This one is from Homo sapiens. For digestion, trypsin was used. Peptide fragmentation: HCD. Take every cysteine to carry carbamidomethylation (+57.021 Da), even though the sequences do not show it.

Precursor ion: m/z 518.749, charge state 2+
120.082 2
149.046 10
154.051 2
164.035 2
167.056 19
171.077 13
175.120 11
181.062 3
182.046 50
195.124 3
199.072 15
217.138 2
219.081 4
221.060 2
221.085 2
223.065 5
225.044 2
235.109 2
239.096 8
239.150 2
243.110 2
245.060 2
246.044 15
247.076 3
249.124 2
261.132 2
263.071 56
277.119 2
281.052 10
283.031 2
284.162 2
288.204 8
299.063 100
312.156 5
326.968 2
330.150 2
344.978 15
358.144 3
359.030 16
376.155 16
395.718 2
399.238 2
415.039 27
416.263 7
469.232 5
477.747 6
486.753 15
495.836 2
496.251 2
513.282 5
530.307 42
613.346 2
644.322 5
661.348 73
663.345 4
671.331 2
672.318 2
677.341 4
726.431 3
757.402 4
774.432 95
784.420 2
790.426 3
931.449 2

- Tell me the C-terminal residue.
  R = arginine.

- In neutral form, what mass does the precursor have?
  Using (m/z − 1.00728) × 2, the mass is 1035.483 Da.

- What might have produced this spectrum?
  DM[Oxidation]LMNQLR - high

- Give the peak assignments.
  {"774.43": "y6", "661.35": "y5", "263.07": "b2", "530.31": "y4", "376.16": "b3", "486.75": "precursor-64^2", "199.07": "b2-64", "175.12": "y1", "288.20": "y2", "416.26": "y3", "312.16": "b3-64", "513.28": "y4-17", "644.32": "y5-17", "757.40": "y6-17", "358.14": "b3-18", "243.11": "int NQ", "245.06": "b2-18", "399.24": "y3-17"}